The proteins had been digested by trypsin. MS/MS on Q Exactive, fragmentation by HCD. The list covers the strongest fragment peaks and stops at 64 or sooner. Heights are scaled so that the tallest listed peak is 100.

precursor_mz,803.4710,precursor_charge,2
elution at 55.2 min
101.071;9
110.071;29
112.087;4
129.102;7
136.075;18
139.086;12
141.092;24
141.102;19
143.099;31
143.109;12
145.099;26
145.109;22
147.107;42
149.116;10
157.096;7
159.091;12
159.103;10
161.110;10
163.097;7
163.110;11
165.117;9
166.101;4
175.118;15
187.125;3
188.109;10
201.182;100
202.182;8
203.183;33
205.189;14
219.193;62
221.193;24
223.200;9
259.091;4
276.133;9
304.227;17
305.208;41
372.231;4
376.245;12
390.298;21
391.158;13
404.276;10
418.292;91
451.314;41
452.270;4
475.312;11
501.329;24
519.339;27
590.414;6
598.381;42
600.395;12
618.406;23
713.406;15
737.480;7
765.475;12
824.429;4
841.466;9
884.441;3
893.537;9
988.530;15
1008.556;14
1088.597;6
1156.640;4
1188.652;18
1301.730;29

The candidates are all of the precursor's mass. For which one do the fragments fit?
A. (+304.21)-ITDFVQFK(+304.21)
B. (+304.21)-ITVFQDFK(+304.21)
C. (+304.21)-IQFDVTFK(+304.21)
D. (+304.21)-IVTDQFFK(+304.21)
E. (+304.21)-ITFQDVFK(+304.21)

B, (+304.21)-ITVFQDFK(+304.21). A count of matched b and y ions gives 6 for A, 12 for B, 5 for C, 7 for D and 6 for E.

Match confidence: very high
Ion assignments: 451.314 = y(1), 598.381 = y(2), 713.406 = y(3), 841.466 = y(4), 988.530 = y(5), 1188.652 = y(7), 418.292 = b(1), 519.339 = b(2), 618.406 = b(3), 765.475 = b(4), 893.537 = b(5), 1008.556 = b(6), 501.329 = b(2)-H2O, 600.395 = b(3)-H2O, 390.298 = a(1), 590.414 = a(3), 737.480 = a(4), 391.158 = FQD internal, 101.071 = Imm-Q, 305.208 = cleaved tag